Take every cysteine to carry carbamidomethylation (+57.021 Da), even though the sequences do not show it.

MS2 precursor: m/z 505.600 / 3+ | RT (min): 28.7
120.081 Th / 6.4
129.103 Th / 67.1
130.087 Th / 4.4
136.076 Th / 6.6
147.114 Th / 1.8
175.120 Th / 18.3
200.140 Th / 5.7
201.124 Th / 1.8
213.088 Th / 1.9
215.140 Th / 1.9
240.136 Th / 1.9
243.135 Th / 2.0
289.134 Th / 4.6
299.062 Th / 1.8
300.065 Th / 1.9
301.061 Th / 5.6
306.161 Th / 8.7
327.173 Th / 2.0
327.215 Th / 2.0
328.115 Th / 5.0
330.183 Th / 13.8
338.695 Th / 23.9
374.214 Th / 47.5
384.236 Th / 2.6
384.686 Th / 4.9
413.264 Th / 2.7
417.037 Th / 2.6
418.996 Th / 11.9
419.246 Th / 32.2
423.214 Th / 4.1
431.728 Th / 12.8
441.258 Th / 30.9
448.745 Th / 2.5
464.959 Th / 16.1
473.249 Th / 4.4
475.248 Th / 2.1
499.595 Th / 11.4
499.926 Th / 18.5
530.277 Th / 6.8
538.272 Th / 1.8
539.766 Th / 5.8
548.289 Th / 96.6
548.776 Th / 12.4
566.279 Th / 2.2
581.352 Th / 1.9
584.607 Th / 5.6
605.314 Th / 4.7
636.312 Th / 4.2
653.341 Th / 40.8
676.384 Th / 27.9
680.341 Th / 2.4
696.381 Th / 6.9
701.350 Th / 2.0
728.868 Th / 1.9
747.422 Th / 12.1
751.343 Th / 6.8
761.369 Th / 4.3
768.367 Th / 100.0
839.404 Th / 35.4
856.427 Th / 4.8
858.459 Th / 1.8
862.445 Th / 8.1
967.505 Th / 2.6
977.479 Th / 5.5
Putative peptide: RLGGGPDDAKEIMR
Certainty: 0.99
Explained intensity: 79%; Cleavages seen: 11 of 13; From protein: RAC-gamma serine/threonine-protein kinase (AKT3, Q9Y243); Position in protein: 388-401; Protein's organism: Homo sapiens; Residues whose order the peaks leave open: R1-G3
Peak assignments: y1 +R 175.120, y2 +M 306.161, y3 +I 419.246, y4 +E 548.289, y5 +K 676.384, y5²⁺ 338.695, y6 +A 747.422, y6²⁺ 374.214, y7 +D 862.445, y7²⁺ 431.728, y8 +D 977.479, y10²⁺ +GP 566.279, b3 +RLG 327.215, b4 +G 384.236, b5 +G 441.258, b7 +PD 653.341, b7²⁺ 327.173, b8 +D 768.367, b8²⁺ 384.686, b9 +A 839.404, b10 +K 967.505, b11²⁺ +E 548.776, b12²⁺ +I 605.314, y2-NH3 289.134, y4-H2O 530.277, y5-NH3²⁺ 330.183, y7-NH3²⁺ 423.214, b7-NH3 636.312, b8-NH3 751.343, b10-H2O²⁺ 475.248, b11-H2O²⁺ 539.766, a5 413.264, precursor-H2O³⁺ 499.595, precursor-NH3³⁺ 499.926, int AK 200.140, int PD 213.088, int EI-CO 215.140, int EI 243.135, int PDD 328.115

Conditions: Organism of origin: Homo sapiens. Cleaved with trypsin. Fragmentation technique: HCD.